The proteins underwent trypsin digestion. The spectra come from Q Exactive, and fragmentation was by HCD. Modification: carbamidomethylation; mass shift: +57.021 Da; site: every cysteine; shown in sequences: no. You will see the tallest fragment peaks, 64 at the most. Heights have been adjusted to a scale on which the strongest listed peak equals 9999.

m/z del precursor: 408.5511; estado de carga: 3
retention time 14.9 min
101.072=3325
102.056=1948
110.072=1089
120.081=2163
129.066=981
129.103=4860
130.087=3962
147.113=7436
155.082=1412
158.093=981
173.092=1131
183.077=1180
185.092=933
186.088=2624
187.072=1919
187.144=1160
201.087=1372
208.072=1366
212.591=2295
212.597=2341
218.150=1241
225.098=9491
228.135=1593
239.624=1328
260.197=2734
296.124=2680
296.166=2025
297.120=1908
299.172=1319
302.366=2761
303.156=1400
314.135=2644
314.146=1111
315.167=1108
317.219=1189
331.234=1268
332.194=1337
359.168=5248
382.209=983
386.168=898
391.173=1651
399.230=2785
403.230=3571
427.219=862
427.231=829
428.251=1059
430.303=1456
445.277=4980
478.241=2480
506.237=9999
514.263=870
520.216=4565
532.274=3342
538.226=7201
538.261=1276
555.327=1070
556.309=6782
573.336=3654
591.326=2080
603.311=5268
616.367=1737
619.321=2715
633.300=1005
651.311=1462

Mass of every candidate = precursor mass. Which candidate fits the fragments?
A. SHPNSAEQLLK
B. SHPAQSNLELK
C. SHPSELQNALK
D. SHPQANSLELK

C - SHPSELQNALK. How many b and y ions match? 4 for A, 4 for B, 8 for C and 3 for D.

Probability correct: 99%
Fragment annotation:
Q immonium 101.072
E immonium 102.056
H immonium 110.072
y1-H2O+ 129.103
y1-NH3+ 130.087
y1+ 147.113
b2+ 225.098
y2+ 260.197
int PSE-H2O 296.124
int NAL 299.172
int PSE 314.135
int QNA 314.146
y3+ 331.234
b4-H2O+ 391.173
y7-H2O++ 399.230
int PSEL 427.219
int LQNA 427.231
y4-NH3+ 428.251
y4+ 445.277
b5-H2O+ 520.216
b5+ 538.226
y5-NH3+ 556.309
y5+ 573.336
b6-H2O+ 633.300
b6+ 651.311